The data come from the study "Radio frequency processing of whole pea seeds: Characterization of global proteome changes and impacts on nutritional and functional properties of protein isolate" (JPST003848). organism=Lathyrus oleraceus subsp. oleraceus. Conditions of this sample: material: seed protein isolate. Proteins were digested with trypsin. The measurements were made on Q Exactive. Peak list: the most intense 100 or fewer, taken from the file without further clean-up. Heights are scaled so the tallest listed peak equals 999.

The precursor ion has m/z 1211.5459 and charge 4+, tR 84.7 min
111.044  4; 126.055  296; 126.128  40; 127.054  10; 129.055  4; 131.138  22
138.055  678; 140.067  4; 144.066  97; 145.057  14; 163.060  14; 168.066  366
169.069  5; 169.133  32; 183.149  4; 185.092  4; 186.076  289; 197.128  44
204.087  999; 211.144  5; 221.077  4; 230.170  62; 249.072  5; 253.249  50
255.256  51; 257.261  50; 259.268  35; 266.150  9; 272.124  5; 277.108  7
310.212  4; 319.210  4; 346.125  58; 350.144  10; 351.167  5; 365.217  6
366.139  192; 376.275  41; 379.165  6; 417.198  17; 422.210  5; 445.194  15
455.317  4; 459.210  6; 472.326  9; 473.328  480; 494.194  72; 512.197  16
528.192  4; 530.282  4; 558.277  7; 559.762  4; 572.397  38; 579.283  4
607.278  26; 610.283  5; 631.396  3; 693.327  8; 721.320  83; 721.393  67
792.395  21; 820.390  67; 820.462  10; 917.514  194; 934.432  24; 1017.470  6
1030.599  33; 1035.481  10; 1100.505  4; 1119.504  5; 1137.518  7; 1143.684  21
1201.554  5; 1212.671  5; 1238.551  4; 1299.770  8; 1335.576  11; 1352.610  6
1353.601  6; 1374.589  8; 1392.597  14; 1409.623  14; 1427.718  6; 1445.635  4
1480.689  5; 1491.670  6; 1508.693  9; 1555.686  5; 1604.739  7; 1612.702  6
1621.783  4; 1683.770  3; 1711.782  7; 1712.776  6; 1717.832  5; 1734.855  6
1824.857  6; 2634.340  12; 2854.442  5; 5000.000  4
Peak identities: no assignments
Suggested sequence: not identified
Precursor neutral mass: 4842.154 Da